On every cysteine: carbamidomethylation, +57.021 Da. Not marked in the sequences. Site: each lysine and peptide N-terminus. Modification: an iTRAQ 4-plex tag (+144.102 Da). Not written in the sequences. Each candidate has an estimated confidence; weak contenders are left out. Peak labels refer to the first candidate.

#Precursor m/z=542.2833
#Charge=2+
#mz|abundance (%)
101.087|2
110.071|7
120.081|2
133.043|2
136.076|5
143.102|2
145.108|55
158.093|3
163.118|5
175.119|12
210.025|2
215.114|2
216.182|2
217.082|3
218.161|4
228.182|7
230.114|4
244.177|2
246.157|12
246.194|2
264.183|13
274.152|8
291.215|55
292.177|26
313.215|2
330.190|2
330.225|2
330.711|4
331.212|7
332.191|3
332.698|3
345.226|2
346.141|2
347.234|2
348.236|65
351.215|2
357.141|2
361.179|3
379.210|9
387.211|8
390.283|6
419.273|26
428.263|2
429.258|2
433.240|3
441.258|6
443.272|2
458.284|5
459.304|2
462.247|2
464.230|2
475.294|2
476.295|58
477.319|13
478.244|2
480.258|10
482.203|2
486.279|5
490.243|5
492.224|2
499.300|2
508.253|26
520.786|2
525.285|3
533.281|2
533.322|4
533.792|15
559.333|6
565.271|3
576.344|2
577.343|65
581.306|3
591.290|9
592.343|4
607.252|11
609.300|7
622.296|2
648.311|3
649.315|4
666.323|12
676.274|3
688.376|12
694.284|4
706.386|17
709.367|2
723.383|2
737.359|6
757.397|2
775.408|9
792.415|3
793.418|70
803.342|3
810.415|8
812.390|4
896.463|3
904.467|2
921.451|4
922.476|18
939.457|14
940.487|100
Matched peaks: {"y1+": 291.22, "y2+": 390.28, "y3+": 477.32, "y4+": 592.34, "y5+": 723.38, "y6+": 810.42, "b1+": 274.15, "b3+": 492.22, "b4+": 607.25, "b5+": 694.28, "y3-H2O+": 459.30, "b5-H2O+": 676.27, "a1+": 246.16, "a3+": 464.23, "precursor-H2O++": 533.28, "intact tag": 145.11}
Candidates:
1) ESMDSVK (prob. 0.90)
PTMs: only the fixed ones
Cleavages seen: 6 of 6
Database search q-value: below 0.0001
Source protein: Sulfhydryl oxidase 2 (Qsox2, Q3TMX7)
Protein positions: 483-489
Species: Mus musculus
Observed mass: 1082.552 Da

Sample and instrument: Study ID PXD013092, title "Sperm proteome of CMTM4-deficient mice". Sample: Mus musculus. Conditions of this sample: material: sperm; itraq mix: Cmtm4 knockout and wild type. Enzyme: trypsin. Data were collected on Q Exactive.